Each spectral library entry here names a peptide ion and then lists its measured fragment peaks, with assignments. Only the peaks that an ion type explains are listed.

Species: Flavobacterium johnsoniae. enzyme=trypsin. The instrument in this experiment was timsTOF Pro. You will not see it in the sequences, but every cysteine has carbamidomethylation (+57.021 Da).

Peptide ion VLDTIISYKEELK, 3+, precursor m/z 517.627
330.165 ... 109 [int LDT]
411.227 ... 103 [b4-H2O]
505.281 ... 142 [y8^2]
505.779 ... 162 [y8^2+i]
612.350 ... 471 [y10^2]
646.373 ... 166 [y5]
669.862 ... 676 [y11^2]
717.399 ... 112 [y12-H2O^2]
809.446 ... 256 [y6]
896.473 ... 904 [y7]
1009.556 ... 1000 [y8]
1122.648 ... 227 [y9]
1451.801 ... 435 [y12]
Assignment confidence: high, 99%

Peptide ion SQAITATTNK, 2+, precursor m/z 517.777
216.096 ... 112 [b2]
270.105 ... 91 [b3-NH3]
287.134 ... 397 [b3]
313.189 ... 26 [int QAI]
345.176 ... 33 [y3-NH3]
362.208 ... 46 [y3]
400.220 ... 42 [b4]
445.244 ... 28 [y4-H2O]
463.254 ... 170 [y4]
465.261 ... 73 [y9-H2O^2]
534.288 ... 470 [y5]
617.320 ... 120 [y6-H2O]
635.337 ... 985 [y6]
748.422 ... 686 [y7]
802.432 ... 154 [y8-NH3]
819.456 ... 1000 [y8]
930.493 ... 122 [y9-NH3]
947.513 ... 25 [y9]
Assignment confidence: high, 99%

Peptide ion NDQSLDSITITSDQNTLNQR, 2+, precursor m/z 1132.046
358.137 ... 265 [b3]
417.225 ... 384 [y3]
631.353 ... 195 [y5]
673.276 ... 619 [b6]
728.375 ... 125 [y6-NH3]
745.408 ... 140 [y6]
760.306 ... 531 [b7]
855.384 ... 561 [b8-H2O]
873.394 ... 610 [b8]
873.440 ... 137 [y7]
874.446 ... 149 [y7+i]
974.442 ... 836 [b9]
988.478 ... 137 [y8]
1008.506 ... 165 [y18-H2O^2]
1069.518 ... 708 [b10-H2O]
1070.489 ... 122 [b10-NH3]
1075.510 ... 308 [y9]
1076.517 ... 329 [y9+i]
1087.534 ... 421 [b10]
1176.570 ... 1000 [y10]
1289.648 ... 174 [y11]
1390.708 ... 351 [y12]
1503.766 ... 372 [y13]
Assignment confidence: high, 99%

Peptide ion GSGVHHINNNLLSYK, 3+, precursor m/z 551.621
397.211 ... 470 [y3]
458.723 ... 574 [b9^2]
507.230 ... 241 [b10-NH3^2]
510.292 ... 839 [y4]
515.746 ... 217 [b10^2]
545.619 ... 345 [precursor-H2O^3]
557.261 ... 289 [b6-H2O]
572.287 ... 269 [b11^2]
575.265 ... 161 [b6]
623.376 ... 486 [y5]
660.357 ... 442 [a7]
676.859 ... 1000 [y11^2]
688.362 ... 193 [b7]
737.409 ... 402 [y6]
802.385 ... 205 [b8]
965.498 ... 365 [y8]
Assignment confidence: high, 99%